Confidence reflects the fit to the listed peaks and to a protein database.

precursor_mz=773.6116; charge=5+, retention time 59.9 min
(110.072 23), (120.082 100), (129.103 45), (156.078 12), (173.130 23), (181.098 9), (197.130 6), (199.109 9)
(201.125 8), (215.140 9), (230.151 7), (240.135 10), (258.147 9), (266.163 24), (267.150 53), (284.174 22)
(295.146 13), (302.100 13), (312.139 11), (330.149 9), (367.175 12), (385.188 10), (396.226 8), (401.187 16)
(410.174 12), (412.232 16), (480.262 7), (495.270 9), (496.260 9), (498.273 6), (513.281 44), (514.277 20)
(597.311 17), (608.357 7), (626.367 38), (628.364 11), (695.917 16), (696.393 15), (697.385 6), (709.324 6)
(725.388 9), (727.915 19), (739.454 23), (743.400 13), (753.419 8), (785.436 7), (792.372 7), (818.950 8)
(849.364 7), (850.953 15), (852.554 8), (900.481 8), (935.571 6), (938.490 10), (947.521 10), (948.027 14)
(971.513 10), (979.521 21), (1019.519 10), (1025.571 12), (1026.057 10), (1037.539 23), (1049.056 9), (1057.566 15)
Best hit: FFDGELTKVPTMALTVGVGTVMDAREVM(ox)ILITGAHK
Estimated probability: 90%
Modified residues: oxidation on M28
Chemical formula: C172H283N43O51S3
Precursor error: +4.7 ppm
From protein: Glucosamine-6-phosphate deaminase 1 (GNPDA1, P46926)
Protein's organism: Homo sapiens
Measured neutral mass: 3863.022 Da
Residues whose order the peaks leave open: G4-L6, T7-V9, P10-V16, G17-V18, G19-T20, A24-I29, G33-A34, H35-K36
Ions assigned: 120.082: immonium F; 267.150: a(2); 129.103: y(1)-H2O; 513.281: y(5); 626.367: y(6); 266.163: y(2)-H2O; 173.130: internal TV-CO; 110.072: immonium H; 1037.539: b(9); 739.454: y(7); 284.174: y(2); 979.521: y(18)^2; 727.915: y(13)^2; 401.187: internal PTMA; 695.917: y(13)-CH4SO^2; 412.232: y(4); 1057.566: y(20)^2; 850.953: y(15)^2; 948.027: y(18)-CH4SO^2 isotope; 295.146: b(2); 302.100: internal DGE; 410.174: b(3); 1025.571: y(20)-CH4SO^2; 367.175: internal TGAH; 312.139: internal PTM-H2O; 240.135: internal TVG-H2O; 947.521: y(18)-CH4SO^2; 1019.519: b(9)-H2O; 181.098: internal PT-H2O; 495.270: y(5)-H2O; 330.149: internal PTM; 496.260: y(5)-NH3; 1049.056: y(20)-NH3^2; 258.147: internal TVG; 199.109: internal PT; 215.140: internal LT; 818.950: y(15)-CH4SO^2; 201.125: internal TV; 900.481: y(16)^2; 608.357: y(6)-H2O; 230.151: internal TK; 785.436: y(14)^2; 709.324: b(6); 935.571: y(9)-CH4SO; 197.130: internal VP

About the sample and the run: The sample under study is from Homo sapiens. The protease used was trypsin. Spectra were acquired by HCD fragmentation.